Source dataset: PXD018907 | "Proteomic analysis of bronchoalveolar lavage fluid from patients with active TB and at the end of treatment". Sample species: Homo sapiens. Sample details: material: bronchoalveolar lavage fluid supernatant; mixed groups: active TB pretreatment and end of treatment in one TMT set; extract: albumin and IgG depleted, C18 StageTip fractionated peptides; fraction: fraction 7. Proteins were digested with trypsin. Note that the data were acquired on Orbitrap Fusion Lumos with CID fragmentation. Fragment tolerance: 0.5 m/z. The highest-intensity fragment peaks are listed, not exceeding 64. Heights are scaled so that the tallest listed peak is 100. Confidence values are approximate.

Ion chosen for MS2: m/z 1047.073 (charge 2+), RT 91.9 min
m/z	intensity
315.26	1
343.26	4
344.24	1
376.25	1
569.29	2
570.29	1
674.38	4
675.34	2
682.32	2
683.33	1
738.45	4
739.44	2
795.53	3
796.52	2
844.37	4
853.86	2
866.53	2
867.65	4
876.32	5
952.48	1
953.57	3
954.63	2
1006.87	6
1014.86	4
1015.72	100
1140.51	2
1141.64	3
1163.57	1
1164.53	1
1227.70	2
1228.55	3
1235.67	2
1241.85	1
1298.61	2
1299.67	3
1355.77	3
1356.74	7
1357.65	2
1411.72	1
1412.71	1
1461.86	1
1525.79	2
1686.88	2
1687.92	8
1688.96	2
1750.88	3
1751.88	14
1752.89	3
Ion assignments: 376.25 is y1 +K[TMT6plex], 738.45 is y4 +NM[Oxidation]T, 952.48 is y6 +VD, 1227.70 is y9 +SGM, 1750.88 is y14, 343.26 is b1 +[TMT6plex]-I, 795.53 is b5, 866.53 is b6 +A, 953.57 is b7 +S, 1141.64 is b9 +GM, 1355.77 is b11 +VD, 315.26 is a1, 739.44 is y4 isotope
Peptide matches:
* [TMT6plex]-IPELLASGMVDNM[Oxidation]TK[TMT6plex] - secure, 99%
Theoretical neutral mass: 2092.1314 Da
Backbone bonds with an ion: 7 of 14
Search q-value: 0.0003
From protein: Leukocyte elastase inhibitor (SERPINB1, P30740)
Position in protein: 144-158
Protein's organism: Homo sapiens
Observed mass: 2092.131 Da
Residues whose order the peaks leave open: P2-L5, G8-M9, V10-D11, N12-T14